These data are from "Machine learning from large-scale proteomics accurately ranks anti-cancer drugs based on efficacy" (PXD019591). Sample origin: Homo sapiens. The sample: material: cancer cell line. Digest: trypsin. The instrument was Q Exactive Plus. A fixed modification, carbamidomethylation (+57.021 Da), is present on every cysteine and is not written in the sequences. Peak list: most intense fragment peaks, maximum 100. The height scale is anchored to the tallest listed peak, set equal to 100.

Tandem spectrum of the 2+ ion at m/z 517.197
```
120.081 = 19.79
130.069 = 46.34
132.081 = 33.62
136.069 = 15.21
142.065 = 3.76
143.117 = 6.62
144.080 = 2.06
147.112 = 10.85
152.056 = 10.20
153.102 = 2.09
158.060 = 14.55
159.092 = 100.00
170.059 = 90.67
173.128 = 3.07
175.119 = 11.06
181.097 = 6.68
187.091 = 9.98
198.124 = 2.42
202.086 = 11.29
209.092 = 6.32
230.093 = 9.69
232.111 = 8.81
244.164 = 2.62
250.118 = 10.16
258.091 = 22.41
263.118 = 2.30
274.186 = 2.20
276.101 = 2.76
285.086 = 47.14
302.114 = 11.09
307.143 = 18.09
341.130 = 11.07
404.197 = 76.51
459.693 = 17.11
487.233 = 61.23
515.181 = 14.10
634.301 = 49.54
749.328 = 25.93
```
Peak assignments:
147.112 → y(1)
307.143 → y(2)
404.197 → y(3)
302.114 → b(2)
487.233 → y(4)-H3PO4
634.301 → y(5)-H3PO4
749.328 → y(6)-H3PO4
258.091 → int(PC)
120.081 → immonium F
159.092 → immonium W
Peptide: WDFT[Phospho]PCK
Confidence: 99%
Modified residues: phosphorylation on T4
Formula: C44H61N10O15PS
Monoisotopic mass: 1032.3776 Da
Backbone bonds with an ion: 4 of 6
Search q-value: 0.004
From protein: V-type proton ATPase catalytic subunit A (ATP6V1A, P38606)
Protein positions: 133-139
Organism: Homo sapiens
Precursor neutral mass: 1032.379 Da
Order not shown by the fragments: W1-D2, F3-T4